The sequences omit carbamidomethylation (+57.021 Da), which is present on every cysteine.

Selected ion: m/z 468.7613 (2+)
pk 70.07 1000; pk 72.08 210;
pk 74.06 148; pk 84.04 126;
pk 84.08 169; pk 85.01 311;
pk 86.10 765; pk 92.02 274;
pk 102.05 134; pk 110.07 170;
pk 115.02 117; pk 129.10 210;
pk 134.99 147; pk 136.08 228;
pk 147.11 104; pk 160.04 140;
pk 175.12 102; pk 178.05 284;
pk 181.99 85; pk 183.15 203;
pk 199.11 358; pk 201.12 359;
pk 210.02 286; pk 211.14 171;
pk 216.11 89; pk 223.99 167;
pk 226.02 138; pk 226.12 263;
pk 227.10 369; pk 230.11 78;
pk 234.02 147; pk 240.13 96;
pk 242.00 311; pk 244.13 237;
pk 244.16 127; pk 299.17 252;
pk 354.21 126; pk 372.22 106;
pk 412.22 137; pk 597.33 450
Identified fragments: 244.13: y2 +PQ | 372.22: y3 +K | 597.33: y5 +PQ | 299.17: y5++ | 412.22: y7++ +PE | 211.14: b2 +LP | 226.12: y2-H2O | 227.10: y2-NH3 | 354.21: y3-H2O | 183.15: a2 | 70.07: Imm-P | 84.04: Imm-E-H2O | 84.08: Imm-K-NH3 | 86.10: Imm-L/I | 102.05: Imm-E
Peptide call: LPEPQKPQ, probability 98%
Calculated monoisotopic mass: 935.5076 Da
Explained intensity: 49%
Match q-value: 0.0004
Source protein: Tight junction protein 1 (Tjp1, P39447)
Residues: 1325-1332
Taxon: Mus musculus
Precursor neutral mass: 935.508 Da

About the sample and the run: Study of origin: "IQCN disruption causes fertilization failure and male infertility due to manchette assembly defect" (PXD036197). Species sampled: Mus musculus. The protease here was trypsin. Source instrument: Q Exactive HF. Fragments with a clear isotope pattern were recalculated as singly charged ions.